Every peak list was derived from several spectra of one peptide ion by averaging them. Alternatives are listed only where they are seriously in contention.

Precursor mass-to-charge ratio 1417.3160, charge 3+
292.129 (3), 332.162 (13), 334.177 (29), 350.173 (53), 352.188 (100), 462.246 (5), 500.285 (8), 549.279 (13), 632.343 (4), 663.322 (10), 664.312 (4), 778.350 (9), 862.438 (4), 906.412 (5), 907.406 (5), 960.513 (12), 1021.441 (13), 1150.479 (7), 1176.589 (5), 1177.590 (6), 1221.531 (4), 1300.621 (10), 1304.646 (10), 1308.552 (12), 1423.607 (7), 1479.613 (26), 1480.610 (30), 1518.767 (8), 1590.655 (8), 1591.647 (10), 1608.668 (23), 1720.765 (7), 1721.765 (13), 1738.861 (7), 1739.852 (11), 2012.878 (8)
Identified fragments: y(5)(2+) at 332.162 | y(3) at 462.246 | y(4) at 549.279 | b(6) at 632.343 | y(5) at 663.322 | y(6) at 778.350 | y(7) at 907.406 | b(9) at 960.513 | y(8) at 1021.441 | y(9) at 1150.479 | b(11) at 1176.589 | b(11) 13C at 1177.590 | y(10) at 1221.531 | b(12) at 1304.646 | y(11) at 1308.552 | y(13) at 1479.613 | y(13) 13C at 1480.610 | b(14) at 1518.767 | y(14)-NH3 at 1590.655 | y(14)-NH3 13C at 1591.647 | y(15) at 1720.765 | y(15) 13C at 1721.765 | b(16) at 1738.861 | b(16) 13C at 1739.852
Best hit: LGFKGETQVTDQLTGYGQWEYQIQGNSAENEN[Deamidated]NSWTR
Estimated confidence: tentative, 50%
Competing matches: LGFKGETQVTDQLTGYGQWEYQIQGNSAENENN[Deamidated]SWTR (doubtful, 25%); LGFKGETQVTDQLTGYGQWEYQIQGNSAEN[Deamidated]ENNSWTR (doubtful, 10%)
Positional isomers that this scan does not fully resolve.
Source protein: Outer membrane porin C (ompC, P06996); Location: 59-95; Species: Escherichia coli

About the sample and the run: Species of origin: Escherichia coli. Spectra were acquired by HCD fragmentation.